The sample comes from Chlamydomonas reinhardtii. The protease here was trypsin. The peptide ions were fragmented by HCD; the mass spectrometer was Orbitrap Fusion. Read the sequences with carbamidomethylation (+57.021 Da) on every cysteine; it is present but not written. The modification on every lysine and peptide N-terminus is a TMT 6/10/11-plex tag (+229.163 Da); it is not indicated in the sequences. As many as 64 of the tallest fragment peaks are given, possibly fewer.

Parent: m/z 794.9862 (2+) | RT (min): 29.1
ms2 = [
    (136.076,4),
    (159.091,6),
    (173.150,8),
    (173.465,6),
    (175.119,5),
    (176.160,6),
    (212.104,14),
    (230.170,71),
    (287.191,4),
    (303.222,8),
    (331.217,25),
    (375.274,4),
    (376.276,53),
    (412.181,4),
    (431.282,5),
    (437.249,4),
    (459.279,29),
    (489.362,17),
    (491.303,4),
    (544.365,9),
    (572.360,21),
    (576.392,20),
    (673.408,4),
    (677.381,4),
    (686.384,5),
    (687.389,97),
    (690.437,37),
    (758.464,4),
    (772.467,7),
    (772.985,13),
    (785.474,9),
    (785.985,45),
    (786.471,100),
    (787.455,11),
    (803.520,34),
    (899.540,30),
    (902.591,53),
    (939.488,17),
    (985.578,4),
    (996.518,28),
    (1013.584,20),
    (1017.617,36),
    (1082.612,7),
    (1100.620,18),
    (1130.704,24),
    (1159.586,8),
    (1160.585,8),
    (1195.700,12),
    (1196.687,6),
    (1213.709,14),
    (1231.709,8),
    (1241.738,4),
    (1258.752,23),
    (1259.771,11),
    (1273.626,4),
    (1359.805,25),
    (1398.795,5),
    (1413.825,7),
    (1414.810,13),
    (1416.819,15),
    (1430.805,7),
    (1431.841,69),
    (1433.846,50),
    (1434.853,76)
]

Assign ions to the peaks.
376.276 y1, 489.362 y2, 576.392 y3, 690.437 y4, 803.520 y5, 902.591 y6, 1017.617 y7, 1130.704 y8, 1258.752 y9, 331.217 b1, 459.279 b2, 572.360 b3, 687.389 b4, 899.540 b6, 1013.584 b7, 1100.620 b8, 1213.709 b9, 673.408 y4-NH3, 1241.738 y9-NH3, 1082.612 b8-H2O, 1195.700 b9-H2O, 1196.687 b9-NH3, 303.222 a1, 431.282 a2, 544.365 a3, 785.985 prec-H2O++, 230.170 whole tag

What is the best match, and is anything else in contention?
#1 TQLDVLNSLK (firm, 99%)